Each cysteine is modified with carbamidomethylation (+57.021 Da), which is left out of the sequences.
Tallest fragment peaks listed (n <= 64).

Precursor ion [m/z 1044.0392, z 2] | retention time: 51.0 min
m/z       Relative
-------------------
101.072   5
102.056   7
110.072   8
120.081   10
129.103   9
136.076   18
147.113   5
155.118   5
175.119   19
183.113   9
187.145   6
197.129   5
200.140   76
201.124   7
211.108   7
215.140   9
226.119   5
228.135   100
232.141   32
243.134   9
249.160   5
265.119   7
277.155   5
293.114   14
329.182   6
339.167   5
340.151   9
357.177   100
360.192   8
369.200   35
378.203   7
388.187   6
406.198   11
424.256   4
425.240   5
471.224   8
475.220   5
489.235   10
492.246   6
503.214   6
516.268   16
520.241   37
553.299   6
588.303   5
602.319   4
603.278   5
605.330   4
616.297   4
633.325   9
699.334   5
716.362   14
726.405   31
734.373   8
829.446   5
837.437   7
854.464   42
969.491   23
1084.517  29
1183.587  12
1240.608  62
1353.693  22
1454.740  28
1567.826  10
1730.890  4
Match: NIEYLTLGVDDQPLFHGR, 99%
Explained intensity: 91% | Observed mass: 2086.064 Da
Identified fragments:
Q immonium	101.07
E immonium	102.06
H immonium	110.07
F immonium	120.08
Y immonium	136.08
y_1	175.12
int(LT-CO)	187.15
int(LT-H2O)	197.13
a_2	200.14
b_2-NH3	211.11
int(LT)	215.14
int(QP)	226.12
b_2	228.14
y_2	232.14
int(IE)	243.13
int(YL-CO)	249.16
int(EY-CO)	265.12
int(YL)	277.16
int(EY)	293.11
a_3	329.18
b_3-H2O	339.17
b_3-NH3	340.15
b_3	357.18
int(YLT-H2O)	360.19
y_3	369.20
int(YLT)	378.20
int(IEY-H2O)	388.19
int(IEY)	406.20
a_4	492.25
b_4-NH3	503.21
y_4	516.27
b_4	520.24
a_5	605.33
b_5-NH3	616.30
b_5	633.33
b_6-H2O	716.36
y_6	726.41
b_6	734.37
b_7-H2O	829.45
y_7-NH3	837.44
y_7	854.46
y_8	969.49
y_9	1084.52
y_10	1183.59
y_11	1240.61
y_12	1353.69
y_13	1454.74
y_14	1567.83
y_15	1730.89

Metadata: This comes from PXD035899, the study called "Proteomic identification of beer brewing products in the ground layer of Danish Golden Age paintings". Palaeoproteomic analysis of the ground layer of canvas paintings from the Danish Golden Age, to identify the protein-based materials used. Samples from ten paintings were digested and measured by LC-MS/MS alongside laboratory blanks, and the data were also processed with a metabolomics workflow. Sample details: material: painting ground layer (canvas). Protein cleavage by trypsin. The instrument in this experiment was Q Exactive HF; ions were fragmented by HCD.